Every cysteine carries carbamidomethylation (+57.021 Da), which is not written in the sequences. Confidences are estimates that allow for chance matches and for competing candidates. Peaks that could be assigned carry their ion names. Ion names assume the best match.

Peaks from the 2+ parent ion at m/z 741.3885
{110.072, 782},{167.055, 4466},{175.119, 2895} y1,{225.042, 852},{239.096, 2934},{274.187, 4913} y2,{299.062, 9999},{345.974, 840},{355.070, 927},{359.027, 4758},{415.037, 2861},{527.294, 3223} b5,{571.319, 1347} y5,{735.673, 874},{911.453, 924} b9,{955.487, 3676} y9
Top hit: VVGRDPASEPAEVR [90%]
Modified residues: none
Calculated monoisotopic mass: 1480.7634 Da
Precursor error: -0.6 ppm
Matched intensity: 37%
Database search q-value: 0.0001
Protein's organism: Caulobacter vibrioides
Observed mass: 1480.762 Da
Order not shown by the fragments: V1-D5, P6-E9, P10-E12

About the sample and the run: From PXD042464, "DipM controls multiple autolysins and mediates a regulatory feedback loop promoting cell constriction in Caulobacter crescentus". In terms of species, the sample is from Caulobacter vibrioides. Sample details: strain: NA1000 derivative; material: cells; extract: anti-FLAG co-immunoprecipitation after formaldehyde crosslinking. Protein digestion was performed with trypsin. The mass spectrometer used was Q Exactive Plus, with HCD as the fragmentation method.